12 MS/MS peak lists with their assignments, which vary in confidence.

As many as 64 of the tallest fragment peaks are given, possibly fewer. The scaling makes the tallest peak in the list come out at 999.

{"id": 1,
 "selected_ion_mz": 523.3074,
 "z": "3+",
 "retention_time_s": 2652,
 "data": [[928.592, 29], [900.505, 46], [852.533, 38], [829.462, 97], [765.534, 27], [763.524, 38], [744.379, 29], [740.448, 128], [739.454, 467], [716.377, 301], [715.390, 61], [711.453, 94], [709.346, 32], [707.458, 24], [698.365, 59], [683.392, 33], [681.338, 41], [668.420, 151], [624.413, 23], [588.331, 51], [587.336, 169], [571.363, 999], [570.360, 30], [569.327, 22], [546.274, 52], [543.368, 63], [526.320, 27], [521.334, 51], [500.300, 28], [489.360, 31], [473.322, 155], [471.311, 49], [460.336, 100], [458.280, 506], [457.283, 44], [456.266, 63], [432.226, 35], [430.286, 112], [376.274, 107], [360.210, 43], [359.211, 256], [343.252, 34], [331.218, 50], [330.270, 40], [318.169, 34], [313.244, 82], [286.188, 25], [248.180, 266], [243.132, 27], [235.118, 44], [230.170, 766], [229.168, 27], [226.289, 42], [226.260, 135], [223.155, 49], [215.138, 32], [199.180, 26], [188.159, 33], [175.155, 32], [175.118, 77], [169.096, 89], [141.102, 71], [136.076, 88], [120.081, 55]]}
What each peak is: 141.102 = internal PA-CO; 169.096 = internal PA; 215.138 = internal LE-CO; 230.170 = whole tag; 243.132 = internal LE; 331.218 = a1; 359.211 = b1; 376.274 = y1; 430.286 = a2; 456.266 = y2-NH3; 458.280 = b2; 543.368 = a3; 569.327 = y3-H2O; 571.363 = b3; 587.336 = y3; 668.420 = b4; 698.365 = y4-H2O; 716.377 = y4; 739.454 = b5; 829.462 = y5; 852.533 = b6; 900.505 = y6
What it could be:
- (tmt)-EVLPALENN(-nh3)K(tmt) (fair, 65%)
- (tmt)-EVLPALEN(-nh3)NK(tmt) (speculative, 10%)
Measured neutral mass: 1566.900 Da

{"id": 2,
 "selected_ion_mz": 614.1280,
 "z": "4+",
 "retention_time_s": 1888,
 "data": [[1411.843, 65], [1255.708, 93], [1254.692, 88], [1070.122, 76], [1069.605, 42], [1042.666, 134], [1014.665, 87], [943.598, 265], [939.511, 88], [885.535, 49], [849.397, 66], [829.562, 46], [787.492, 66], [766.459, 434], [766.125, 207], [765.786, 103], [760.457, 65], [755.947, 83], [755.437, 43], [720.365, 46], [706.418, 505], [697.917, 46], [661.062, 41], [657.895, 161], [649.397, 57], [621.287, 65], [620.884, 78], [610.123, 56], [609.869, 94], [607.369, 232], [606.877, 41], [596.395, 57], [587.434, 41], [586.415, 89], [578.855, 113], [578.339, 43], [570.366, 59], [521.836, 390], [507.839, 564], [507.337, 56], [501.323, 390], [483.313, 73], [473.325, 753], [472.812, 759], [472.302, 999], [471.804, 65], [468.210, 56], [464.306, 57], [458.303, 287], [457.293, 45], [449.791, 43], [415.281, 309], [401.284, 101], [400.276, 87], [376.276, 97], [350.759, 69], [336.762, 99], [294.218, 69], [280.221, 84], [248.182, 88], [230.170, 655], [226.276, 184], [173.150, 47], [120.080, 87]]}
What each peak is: 230.170 = whole tag; 294.218 = b1++; 350.759 = b2++; 376.276 = y1; 415.281 = b3++; 464.306 = y4-NH3++; 468.210 = internal PTGPN(deam); 472.302 = b4++; 472.812 = y4++; 473.325 = y2; 521.836 = b5++; 570.366 = b6++; 578.855 = y6++; 587.434 = b1; 607.369 = y7++; 609.869 = p-NH3++++; 610.123 = p-NH3++++ isotope; 620.884 = b7++; 649.397 = b8++; 657.895 = y8++; 661.062 = b12+++; 697.917 = b9++; 706.418 = y9++; 755.437 = b10++; 755.947 = y10++; 829.562 = b3; 943.598 = b4; 1014.665 = a5; 1042.666 = b5; 1411.843 = y9
What it could be:
- (tmt)-K(tmt)IENVPTGPN(deam)NK(tmt)PK(tmt) (firm, 98%)
Elemental formula: C99[13C]16H193N23[15N]4O30; Protein match: Peptidyl-prolyl cis-trans isomerase H (PPIH, O43447); Measured neutral mass: 2452.483 Da

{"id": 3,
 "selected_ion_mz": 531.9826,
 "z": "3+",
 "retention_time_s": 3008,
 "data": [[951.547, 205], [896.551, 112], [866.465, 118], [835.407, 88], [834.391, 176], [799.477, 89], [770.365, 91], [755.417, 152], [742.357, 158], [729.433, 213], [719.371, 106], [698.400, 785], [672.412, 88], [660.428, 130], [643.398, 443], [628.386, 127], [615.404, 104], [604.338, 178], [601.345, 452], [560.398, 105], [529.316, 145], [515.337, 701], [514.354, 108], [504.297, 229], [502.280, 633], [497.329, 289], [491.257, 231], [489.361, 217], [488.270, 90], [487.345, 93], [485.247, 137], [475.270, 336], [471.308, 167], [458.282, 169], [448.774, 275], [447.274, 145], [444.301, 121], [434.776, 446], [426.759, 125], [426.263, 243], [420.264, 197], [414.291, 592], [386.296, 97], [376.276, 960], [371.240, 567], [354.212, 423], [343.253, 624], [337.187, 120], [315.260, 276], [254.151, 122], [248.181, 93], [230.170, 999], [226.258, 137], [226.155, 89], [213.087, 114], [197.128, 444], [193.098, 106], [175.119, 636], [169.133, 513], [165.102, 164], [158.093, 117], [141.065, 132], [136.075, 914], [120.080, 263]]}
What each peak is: 141.065 = internal T(-h2o)G; 158.093 = y1-NH3; 169.133 = internal LT(-h2o)-CO; 175.119 = y1; 197.128 = internal LT(-h2o); 230.170 = whole tag; 254.151 = internal LT(-h2o)G; 315.260 = a1; 337.187 = internal T(-h2o)GPV; 343.253 = b1; 354.212 = y3-NH3; 371.240 = y3; 386.296 = a2; 414.291 = b2; 485.247 = y4-NH3; 487.345 = a3; 497.329 = b3-H2O; 502.280 = y4; 515.337 = b3; 601.345 = y5; 615.404 = a4; 643.398 = b4; 698.400 = y6; 755.417 = y7; 951.547 = y9
What it could be:
- (tmt)-LATQLT(-h2o)GPVMPVR (good, 85%)
Elemental formula: C69[13C]4H125N18[15N]O18S; Protein match: Large ribosomal subunit protein eL13 (RPL13, P26373); Measured neutral mass: 1592.926 Da

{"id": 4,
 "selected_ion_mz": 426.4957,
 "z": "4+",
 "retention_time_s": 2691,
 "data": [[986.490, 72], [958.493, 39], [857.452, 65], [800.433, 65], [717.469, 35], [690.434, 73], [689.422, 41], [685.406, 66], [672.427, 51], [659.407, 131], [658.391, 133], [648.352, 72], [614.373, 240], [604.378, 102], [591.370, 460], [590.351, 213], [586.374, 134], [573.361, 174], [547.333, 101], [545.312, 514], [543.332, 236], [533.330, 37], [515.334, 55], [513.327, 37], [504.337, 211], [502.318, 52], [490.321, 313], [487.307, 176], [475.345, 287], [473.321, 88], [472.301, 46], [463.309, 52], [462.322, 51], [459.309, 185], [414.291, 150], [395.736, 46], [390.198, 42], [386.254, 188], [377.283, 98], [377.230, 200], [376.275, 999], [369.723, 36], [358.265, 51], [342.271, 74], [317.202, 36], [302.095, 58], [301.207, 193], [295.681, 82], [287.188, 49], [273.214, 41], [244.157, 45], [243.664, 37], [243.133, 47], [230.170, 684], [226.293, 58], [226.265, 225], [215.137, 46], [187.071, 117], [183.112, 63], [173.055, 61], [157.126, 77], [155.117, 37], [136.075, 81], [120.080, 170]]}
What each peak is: 230.170 = whole tag; 273.214 = a1; 301.207 = b1; 302.095 = internal N(deam)GE; 358.265 = y1-H2O; 376.275 = y1; 414.291 = b2; 475.345 = y2; 515.334 = a3; 543.332 = b3; 586.374 = y3-H2O; 604.378 = y3; 614.373 = b4; 685.406 = b5; 717.469 = y4; 800.433 = b6; 857.452 = b7; 986.490 = b8
What it could be:
- (tmt)-ALEAAN(deam)GELEVK(tmt) (firm, 99%)
Elemental formula: C69[13C]8H129N15[15N]2O25; Protein match: Keratin, type I cytoskeletal 19 (KRT19, P08727); Measured neutral mass: 1701.954 Da

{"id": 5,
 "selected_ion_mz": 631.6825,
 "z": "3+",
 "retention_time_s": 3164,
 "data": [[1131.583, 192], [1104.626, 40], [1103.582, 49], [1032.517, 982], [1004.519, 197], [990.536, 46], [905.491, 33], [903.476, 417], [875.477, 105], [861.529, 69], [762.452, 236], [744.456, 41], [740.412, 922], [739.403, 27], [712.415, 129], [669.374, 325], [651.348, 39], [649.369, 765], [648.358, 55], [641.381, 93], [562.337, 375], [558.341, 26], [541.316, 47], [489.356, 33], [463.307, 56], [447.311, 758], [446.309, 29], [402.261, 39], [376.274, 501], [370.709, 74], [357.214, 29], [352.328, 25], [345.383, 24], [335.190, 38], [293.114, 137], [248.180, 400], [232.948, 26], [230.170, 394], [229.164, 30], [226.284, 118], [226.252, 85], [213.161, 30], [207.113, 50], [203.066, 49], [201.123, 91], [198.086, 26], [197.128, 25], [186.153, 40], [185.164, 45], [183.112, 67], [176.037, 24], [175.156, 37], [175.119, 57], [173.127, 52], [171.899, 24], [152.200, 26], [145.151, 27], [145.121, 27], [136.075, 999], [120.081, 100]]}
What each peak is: 136.075 = imm Y; 173.127 = internal IS-CO; 183.112 = internal IS-H2O; 201.123 = internal IS; 203.066 = internal SD; 230.170 = whole tag; 293.114 = internal YE; 376.274 = y1; 447.311 = y2; 541.316 = b3-NH3; 558.341 = b3; 562.337 = y3; 641.381 = a4; 649.369 = y4; 669.374 = b4; 712.415 = a5; 740.412 = b5; 762.452 = y5; 861.529 = y6; 875.477 = a6; 903.476 = b6; 1004.519 = a7; 1032.517 = b7; 1103.582 = a8; 1131.583 = b8
What it could be:
- (tmt)-QISQ(-nh3)AYEVLSDAK(tmt) (tentative, 55%)
- (tmt)-Q(-nh3)ISQAYEVLSDAK(tmt) (speculative, 15%)
Measured neutral mass: 1892.026 Da

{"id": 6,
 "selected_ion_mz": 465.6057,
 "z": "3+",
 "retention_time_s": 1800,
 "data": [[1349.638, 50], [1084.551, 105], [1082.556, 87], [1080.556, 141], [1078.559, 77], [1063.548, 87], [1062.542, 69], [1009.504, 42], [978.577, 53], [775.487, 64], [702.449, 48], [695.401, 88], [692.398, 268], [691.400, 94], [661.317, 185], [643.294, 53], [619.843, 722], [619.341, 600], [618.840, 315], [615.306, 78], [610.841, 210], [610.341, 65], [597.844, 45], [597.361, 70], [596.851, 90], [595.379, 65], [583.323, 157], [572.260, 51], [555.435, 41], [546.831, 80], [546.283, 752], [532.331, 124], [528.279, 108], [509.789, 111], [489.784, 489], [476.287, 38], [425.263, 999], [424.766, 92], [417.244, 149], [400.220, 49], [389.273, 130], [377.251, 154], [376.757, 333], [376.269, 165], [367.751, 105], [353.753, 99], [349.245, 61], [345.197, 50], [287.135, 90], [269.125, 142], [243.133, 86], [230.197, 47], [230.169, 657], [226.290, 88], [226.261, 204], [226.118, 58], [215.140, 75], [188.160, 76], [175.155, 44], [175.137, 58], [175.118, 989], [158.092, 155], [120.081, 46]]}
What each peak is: 120.081 = imm F; 158.092 = y1-NH3; 175.118 = y1; 215.140 = internal EL-CO; 230.169 = whole tag; 243.133 = internal EL; 287.135 = y2-NH3; 349.245 = a1; 367.751 = b2++; 400.220 = y3-NH3; 417.244 = y3; 425.263 = b3++; 489.784 = b4++; 509.789 = y6++; 528.279 = y4-H2O; 546.283 = y4; 610.841 = b6++; 643.294 = y5-H2O; 661.317 = y5
What it could be:
- (tmt)-FK(tmt)N(deam)ELER (firm, 99%)
Elemental formula: C57[13C]8H105N13[15N]2O18; Measured neutral mass: 1393.795 Da

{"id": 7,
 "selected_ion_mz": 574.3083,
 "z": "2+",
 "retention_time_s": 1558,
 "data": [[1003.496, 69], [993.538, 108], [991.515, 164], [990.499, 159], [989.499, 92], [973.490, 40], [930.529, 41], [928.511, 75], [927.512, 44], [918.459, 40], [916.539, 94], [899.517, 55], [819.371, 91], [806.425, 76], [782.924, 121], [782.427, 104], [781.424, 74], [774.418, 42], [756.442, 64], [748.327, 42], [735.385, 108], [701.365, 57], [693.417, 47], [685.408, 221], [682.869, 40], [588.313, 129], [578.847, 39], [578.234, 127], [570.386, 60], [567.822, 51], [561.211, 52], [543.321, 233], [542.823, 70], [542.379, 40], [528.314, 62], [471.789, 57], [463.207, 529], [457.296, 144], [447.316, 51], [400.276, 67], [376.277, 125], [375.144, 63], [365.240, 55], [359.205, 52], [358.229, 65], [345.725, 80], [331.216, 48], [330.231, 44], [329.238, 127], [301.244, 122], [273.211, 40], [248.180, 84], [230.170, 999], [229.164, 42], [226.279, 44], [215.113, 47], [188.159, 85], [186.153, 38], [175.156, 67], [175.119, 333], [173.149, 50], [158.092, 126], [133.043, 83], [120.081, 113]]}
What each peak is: 133.043 = imm C(cam); 158.092 = y1-NH3; 175.119 = y1; 215.113 = y2-NH3; 230.170 = whole tag; 301.244 = a1; 329.238 = b1; 375.144 = y3-NH3; 400.276 = b2; 457.296 = b3; 463.207 = y4; 561.211 = y5-NH3; 570.386 = b4; 578.234 = y5; 685.408 = b5; 756.442 = b6; 819.371 = y8; 973.490 = b8
What it could be:
- (tmt)-VAGIN(deam)AC(cam)GR (firm, 99%)
Elemental formula: C44[13C]4H83N14[15N]O15S; Protein match: Host cell factor 1 (HCFC1, P51610); Measured neutral mass: 1146.602 Da

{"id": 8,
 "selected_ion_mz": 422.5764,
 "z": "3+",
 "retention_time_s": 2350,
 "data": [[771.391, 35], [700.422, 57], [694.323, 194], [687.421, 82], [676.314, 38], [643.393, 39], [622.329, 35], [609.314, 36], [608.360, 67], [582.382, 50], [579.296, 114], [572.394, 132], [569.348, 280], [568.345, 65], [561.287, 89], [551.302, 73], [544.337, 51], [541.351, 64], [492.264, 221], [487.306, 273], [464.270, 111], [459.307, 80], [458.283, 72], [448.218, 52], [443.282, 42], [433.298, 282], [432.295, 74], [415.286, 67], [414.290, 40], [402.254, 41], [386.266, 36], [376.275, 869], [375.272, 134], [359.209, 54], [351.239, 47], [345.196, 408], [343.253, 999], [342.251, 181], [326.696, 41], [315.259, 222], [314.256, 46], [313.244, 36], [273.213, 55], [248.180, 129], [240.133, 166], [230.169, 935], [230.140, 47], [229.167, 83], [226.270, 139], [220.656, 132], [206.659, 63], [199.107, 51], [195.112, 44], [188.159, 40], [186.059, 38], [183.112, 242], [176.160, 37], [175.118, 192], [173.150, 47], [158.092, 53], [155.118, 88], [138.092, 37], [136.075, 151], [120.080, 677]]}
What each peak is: 120.080 = imm F; 230.169 = whole tag; 345.196 = b1; 376.275 = y1; 459.307 = y2; 464.270 = a2; 492.264 = b2; 551.302 = a3; 561.287 = b3-H2O; 572.394 = y3; 579.296 = b3; 676.314 = b4-H2O; 687.421 = y4; 694.323 = b4
What it could be:
- (tmt)-DFSDIT(-h2o)K(tmt) (good, 90%)
Elemental formula: C52[13C]8H94N10[15N]2O17; Protein match: Nucleolar RNA helicase 2 (DDX21, Q9NR30); Measured neutral mass: 1264.707 Da

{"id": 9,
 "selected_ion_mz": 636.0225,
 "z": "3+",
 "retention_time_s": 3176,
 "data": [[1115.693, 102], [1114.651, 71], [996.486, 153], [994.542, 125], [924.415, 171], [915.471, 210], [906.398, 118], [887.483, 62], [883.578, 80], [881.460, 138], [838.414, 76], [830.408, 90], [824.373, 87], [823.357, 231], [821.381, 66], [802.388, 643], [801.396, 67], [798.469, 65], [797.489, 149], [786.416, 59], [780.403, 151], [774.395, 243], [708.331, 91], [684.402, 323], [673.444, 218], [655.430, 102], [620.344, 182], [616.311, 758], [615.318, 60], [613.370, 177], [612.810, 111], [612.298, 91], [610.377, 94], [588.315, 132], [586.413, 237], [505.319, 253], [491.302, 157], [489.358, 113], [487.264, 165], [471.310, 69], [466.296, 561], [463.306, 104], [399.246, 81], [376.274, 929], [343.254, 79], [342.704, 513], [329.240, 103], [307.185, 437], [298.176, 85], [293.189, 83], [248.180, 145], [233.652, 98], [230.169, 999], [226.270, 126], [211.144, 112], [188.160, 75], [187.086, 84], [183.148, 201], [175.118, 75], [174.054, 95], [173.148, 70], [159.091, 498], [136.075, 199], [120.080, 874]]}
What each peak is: 120.080 = imm F; 159.091 = imm W; 230.169 = whole tag; 233.652 = b2++; 298.176 = b3-H2O++; 307.185 = b3++; 329.240 = b1; 342.704 = b4++; 376.274 = y1; 399.246 = b5++; 466.296 = b2; 505.319 = y2; 613.370 = b3; 620.344 = y3; 684.402 = b4; 780.403 = y11-H2O++; 797.489 = b5; 821.381 = y4-NH3; 838.414 = y4; 996.486 = y6
What it could be:
- (tmt)-VHFALLGTW(diox)DEK(tmt) (good, 90%)
Elemental formula: C83[13C]8H138N18[15N]2O24; Protein match: Oxysterol-binding protein 1 (OSBP, P22059); Measured neutral mass: 1905.046 Da

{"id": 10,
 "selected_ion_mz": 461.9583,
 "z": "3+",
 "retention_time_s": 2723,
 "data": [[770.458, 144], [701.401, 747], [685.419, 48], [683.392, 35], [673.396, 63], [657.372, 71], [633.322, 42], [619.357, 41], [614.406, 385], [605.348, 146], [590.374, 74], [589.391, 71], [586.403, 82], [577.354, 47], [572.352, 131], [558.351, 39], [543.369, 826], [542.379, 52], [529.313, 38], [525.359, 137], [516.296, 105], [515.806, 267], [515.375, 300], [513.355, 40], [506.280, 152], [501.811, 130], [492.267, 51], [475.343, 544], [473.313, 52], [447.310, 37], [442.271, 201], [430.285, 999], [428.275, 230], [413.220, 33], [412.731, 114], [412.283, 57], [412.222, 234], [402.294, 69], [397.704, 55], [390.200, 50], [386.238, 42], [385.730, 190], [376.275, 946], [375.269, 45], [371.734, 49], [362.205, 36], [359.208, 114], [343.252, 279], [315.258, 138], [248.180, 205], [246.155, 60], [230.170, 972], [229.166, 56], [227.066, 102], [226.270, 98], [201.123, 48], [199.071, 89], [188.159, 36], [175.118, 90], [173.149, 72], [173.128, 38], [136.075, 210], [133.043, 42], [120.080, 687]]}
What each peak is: 173.128 = internal SL-CO; 199.071 = internal T(-h2o)D; 201.123 = internal SL; 230.170 = whole tag; 315.258 = a1; 343.252 = b1; 376.275 = y1; 385.730 = y5++; 402.294 = a2; 430.285 = b2; 475.343 = y2; 515.375 = a3; 525.359 = b3-H2O; 543.369 = b3; 590.374 = y3; 614.406 = b4; 770.458 = y5
What it could be:
- (tmt)-ISLAPT(-h2o)DVK(tmt) (fair, 65%)
- (tmt)-ISLAPTD(-h2o)VK(tmt) (speculative, 25%)
Protein match: Ataxin-2-like protein (ATXN2L, Q8WWM7); Measured neutral mass: 1382.853 Da

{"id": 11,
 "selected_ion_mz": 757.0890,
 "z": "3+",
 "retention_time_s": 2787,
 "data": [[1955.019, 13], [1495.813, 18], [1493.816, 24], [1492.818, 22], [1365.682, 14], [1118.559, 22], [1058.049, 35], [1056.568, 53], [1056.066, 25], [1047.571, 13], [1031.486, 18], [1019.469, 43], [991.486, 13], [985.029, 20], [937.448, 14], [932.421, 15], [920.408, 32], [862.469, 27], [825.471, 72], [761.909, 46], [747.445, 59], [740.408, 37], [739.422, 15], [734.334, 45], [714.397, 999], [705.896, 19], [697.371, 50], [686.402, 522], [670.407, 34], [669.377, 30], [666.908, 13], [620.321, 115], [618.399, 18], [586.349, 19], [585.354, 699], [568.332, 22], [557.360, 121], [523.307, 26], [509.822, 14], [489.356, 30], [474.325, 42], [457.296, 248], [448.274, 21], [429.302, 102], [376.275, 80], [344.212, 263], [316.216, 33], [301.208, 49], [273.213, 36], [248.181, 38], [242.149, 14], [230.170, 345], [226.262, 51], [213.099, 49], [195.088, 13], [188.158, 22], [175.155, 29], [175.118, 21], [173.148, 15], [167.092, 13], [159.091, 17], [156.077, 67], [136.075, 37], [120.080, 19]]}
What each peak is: 120.080 = imm F; 230.170 = whole tag; 273.213 = a1; 301.208 = b1; 376.275 = y1; 448.274 = b2; 489.356 = y2; 618.399 = y3; 620.321 = b4; 666.908 = y7++; 747.445 = y4; 761.909 = b10++; 825.471 = y10++; 862.469 = y5; 920.408 = b7-NH3; 937.448 = b7; 985.029 = y13++
What it could be:
- (tmt)-AFGN(deam)STEK(tmt)LDEELK(tmt) (good, 90%)
Elemental formula: C92[13C]12H168N19[15N]3O33; Protein match: Ubiquitin carboxyl-terminal hydrolase 16 (USP16, Q9Y5T5); Measured neutral mass: 2268.245 Da

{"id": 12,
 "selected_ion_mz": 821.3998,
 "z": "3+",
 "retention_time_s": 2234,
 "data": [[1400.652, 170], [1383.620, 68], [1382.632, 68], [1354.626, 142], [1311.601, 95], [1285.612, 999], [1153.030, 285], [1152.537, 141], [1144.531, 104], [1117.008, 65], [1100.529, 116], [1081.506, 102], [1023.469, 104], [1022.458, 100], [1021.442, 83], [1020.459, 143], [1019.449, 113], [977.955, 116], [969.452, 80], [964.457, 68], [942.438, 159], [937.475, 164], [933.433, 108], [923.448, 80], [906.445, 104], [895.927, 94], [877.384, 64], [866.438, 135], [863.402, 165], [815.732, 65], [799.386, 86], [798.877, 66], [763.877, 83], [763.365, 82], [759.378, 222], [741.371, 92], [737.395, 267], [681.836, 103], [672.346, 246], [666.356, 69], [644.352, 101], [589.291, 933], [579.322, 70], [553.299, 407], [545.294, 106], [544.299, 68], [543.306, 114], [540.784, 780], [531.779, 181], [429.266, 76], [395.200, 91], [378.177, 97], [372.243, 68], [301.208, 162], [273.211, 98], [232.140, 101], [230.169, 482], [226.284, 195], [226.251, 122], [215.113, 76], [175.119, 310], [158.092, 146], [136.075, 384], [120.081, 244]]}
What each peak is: 120.081 = imm F; 136.075 = imm Y; 158.092 = y1-NH3; 175.119 = y1; 215.113 = y2-NH3; 230.169 = whole tag; 232.140 = y2; 273.211 = a1; 301.208 = b1; 372.243 = b2; 378.177 = y3-NH3; 395.200 = y3; 429.266 = b3; 531.779 = b8++; 543.306 = b4; 579.322 = y5; 589.291 = b9++; 644.352 = a5; 666.356 = y6; 672.346 = b5; 681.836 = b11++; 737.395 = y7; 741.371 = b6-H2O; 759.378 = b6; 763.365 = b12++; 798.877 = b13++; 815.732 = p-NH3+++; 863.402 = b14++; 866.438 = y8; 895.927 = y16++; 906.445 = b7; 933.433 = b16-H2O++; 937.475 = y9; 942.438 = b16++; 969.452 = b17-NH3++; 977.955 = b17++; 1081.506 = y20++; 1100.529 = y10; 1144.531 = b20++; 1285.612 = y12; 1382.632 = y13-H2O; 1383.620 = y13-NH3; 1400.652 = y13
What it could be:
- (tmt)-AAGNESFRN(deam)GQYAEASALYGR (firm, 99%)
Elemental formula: C103[13C]4H161N30[15N]O36; Protein match: Mitochondrial import receptor subunit TOM34 (TOMM34, Q15785); Measured neutral mass: 2461.178 Da

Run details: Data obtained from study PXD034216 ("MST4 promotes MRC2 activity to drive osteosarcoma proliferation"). The sample analysed here came from Homo sapiens. The sample: strain: SaOS-2; material: osteosarcoma cells; tmt mix: MST4 overexpression and empty vector control, three replicates each. Protease used: trypsin. Fragment spectra were generated by HCD and measured on Orbitrap Fusion.